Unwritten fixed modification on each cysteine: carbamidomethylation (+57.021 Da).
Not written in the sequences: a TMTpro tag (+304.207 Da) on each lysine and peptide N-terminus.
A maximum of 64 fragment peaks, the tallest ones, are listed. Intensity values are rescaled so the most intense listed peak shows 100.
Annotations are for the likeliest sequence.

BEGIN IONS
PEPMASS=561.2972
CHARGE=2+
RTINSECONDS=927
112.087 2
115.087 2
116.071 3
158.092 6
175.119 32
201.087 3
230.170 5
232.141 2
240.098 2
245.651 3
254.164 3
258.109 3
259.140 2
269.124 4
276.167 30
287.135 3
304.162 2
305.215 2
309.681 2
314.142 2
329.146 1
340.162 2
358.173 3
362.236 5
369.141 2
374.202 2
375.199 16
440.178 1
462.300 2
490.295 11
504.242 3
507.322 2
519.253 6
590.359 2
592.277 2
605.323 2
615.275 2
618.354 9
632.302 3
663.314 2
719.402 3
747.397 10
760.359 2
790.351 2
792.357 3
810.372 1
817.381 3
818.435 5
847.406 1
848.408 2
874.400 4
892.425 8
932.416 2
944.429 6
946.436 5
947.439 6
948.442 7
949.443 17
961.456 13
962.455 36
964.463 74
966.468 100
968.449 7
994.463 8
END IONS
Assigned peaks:
mz,ion
175.119,y1
304.162,y2
375.199,y3
504.242,y4
632.302,y5
760.359,y6
362.236,b1
490.295,b2
618.354,b3
747.397,b4
818.435,b5
158.092,y1-NH3
287.135,y2-NH3
358.173,y3-NH3
615.275,y5-NH3
462.300,a2
590.359,a3
719.402,a4
329.146,internal QEA
112.087,imm R-NH3
305.215,cleaved tag
Top hit: GQQEAER
Confidence: 99%
Modified residues: only the fixed ones | Formula: C39[13C]7H77N13[15N]2O17 | Error: +0.1 ppm | Cleavages seen: 6 of 6 | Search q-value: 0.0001 | Protein match: Nuclear mitotic apparatus protein 1 (Numa1, E9Q7G0) | Location: 1212-1218 | Taxon: Mus musculus | Precursor neutral mass: 1120.580 Da | Stretches of unproven order: none

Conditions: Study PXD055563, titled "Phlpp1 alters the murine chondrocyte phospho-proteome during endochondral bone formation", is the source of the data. Organism: Mus musculus. Experimental condition: material: chondrocytes; extract: total protein (unenriched); fraction: 08. Enzymatic digestion was performed using trypsin. The mass spectrometer used for acquisition was Orbitrap Fusion Lumos.